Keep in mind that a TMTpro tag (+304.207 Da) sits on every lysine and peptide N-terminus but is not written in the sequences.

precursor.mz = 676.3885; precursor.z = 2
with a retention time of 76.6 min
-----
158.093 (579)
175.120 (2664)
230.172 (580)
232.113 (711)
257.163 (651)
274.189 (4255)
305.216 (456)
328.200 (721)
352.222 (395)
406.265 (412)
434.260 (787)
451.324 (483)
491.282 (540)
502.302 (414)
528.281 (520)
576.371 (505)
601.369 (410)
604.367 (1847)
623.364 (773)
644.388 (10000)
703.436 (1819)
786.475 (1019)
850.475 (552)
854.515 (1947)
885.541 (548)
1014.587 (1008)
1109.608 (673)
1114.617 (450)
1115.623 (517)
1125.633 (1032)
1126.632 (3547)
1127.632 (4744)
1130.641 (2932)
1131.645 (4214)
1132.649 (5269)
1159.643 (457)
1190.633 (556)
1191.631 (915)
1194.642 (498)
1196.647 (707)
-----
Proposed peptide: EGLVM[+15.9949]VEVR (0.99)
PTMs: oxidation on M5; Molecular formula: C52[13C]7H103N13[15N]2O18S; Precursor mass error: +9.1 ppm; Matched intensity: 50%; Backbone bonds with an ion: 7 of 8; Organism: Mus musculus; Measured neutral mass: 1350.762 Da
Labelled peaks:
158.093,y(1)-NH3
175.120,y(1)
257.163,y(2)-NH3
274.189,y(2)
305.216,whole tag
406.265,a(1)
434.260,b(1)
491.282,b(2)
502.302,y(4)
576.371,a(3)
604.367,b(3)
644.388,parent-CH4SO(2+)
703.436,b(4)
786.475,b(5)-CH4SO
850.475,b(5)
854.515,y(8)-CH4SO
885.541,b(6)-CH4SO
1014.587,b(7)-CH4SO
1159.643,b(8)-H2O

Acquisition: Sample source (organism): Mus musculus. The study examines how protein solubility in mouse cerebellum changes with age, profiling soluble and insoluble (insolubilome) tissue fractions. Samples were pooled in one 18-plex TMT set, and each run is one basic pH reverse phase fraction of that pooled mix. Proteins were subjected to digestion with trypsin. Measured on Orbitrap Exploris 480 (HCD).